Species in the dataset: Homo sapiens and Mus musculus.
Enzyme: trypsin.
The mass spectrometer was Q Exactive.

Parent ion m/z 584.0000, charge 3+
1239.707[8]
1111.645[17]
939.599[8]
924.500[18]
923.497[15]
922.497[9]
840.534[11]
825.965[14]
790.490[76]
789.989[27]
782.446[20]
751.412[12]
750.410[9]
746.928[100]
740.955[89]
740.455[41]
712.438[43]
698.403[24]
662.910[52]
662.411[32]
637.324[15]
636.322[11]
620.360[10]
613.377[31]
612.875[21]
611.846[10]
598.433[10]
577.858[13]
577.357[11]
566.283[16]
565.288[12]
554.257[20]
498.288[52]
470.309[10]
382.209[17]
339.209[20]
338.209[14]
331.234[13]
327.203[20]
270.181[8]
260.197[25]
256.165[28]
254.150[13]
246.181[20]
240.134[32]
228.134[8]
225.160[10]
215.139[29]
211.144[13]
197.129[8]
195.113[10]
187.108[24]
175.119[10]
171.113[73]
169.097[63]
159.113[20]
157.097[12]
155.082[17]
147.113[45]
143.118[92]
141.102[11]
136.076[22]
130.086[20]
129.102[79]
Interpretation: VSAPGVQGDVKGPQVALK
Posterior probability: 0.99
Modified residues: none; Chemical formula: C77H132N22O24; Precursor error: -0.2 ppm; Matched intensity: 42%; Cleavages seen: 12 of 17; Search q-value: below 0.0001; Species: Homo sapiens; Precursor neutral mass: 1748.978 Da; Order not fixed by the main ion series: G5-V6, G8-D9, G12-V15
Peak assignments: y1 +K 147.113; y2 +L 260.197; y3 +A 331.234; y7 712.438; y8 +K 840.534; y9 +V 939.599; y9 2+ 470.309; y11 +GD 1111.645; y12 +Q 1239.707; y12 2+ 620.360; y14 2+ +GV 698.403; y15 2+ +P 746.928; y15 3+ 498.288; y16 2+ +A 782.446; y17 2+ +S 825.965; b2 +VS 187.108; y1-H2O 129.102; y1-NH3 130.086; y12-NH3 2+ 611.846; b2-H2O 169.097; b3-H2O 240.134; a2 159.113; int. PGV 254.150; int. PGVQ 382.209; int. PGVQGD 554.257